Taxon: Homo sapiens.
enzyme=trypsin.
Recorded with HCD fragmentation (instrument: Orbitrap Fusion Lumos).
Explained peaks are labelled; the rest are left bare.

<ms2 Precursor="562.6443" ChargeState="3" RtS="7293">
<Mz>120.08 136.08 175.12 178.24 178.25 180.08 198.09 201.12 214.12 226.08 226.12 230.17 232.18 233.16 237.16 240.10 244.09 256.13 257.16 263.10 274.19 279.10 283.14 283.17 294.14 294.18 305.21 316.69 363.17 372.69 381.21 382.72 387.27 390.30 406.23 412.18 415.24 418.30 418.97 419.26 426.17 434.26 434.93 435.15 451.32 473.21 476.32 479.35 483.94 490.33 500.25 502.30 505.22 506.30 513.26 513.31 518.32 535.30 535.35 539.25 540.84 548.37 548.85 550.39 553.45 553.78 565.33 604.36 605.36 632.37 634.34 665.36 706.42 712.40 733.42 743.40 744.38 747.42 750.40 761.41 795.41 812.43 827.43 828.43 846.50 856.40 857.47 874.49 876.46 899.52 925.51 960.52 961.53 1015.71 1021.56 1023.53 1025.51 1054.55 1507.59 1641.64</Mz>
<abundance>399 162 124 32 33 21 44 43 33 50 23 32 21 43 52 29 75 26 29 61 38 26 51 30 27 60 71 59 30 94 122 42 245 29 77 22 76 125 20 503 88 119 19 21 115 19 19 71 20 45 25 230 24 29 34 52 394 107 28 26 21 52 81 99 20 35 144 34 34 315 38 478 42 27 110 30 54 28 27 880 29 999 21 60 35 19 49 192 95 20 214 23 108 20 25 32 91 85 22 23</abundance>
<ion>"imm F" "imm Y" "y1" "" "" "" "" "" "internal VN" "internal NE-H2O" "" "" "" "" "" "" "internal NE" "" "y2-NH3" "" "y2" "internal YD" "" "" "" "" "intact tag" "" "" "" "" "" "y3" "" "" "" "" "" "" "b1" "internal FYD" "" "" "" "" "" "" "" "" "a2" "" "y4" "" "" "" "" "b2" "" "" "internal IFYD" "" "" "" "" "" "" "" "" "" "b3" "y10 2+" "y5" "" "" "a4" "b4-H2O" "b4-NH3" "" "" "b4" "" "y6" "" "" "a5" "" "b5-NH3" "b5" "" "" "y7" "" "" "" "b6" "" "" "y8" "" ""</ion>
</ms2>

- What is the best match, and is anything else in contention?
  * (tmtpro)-NVNEIFYDLVR	secure, 99%

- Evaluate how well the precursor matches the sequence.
  Calculation gives m/z 562.6442, hence an error of +0.1 ppm.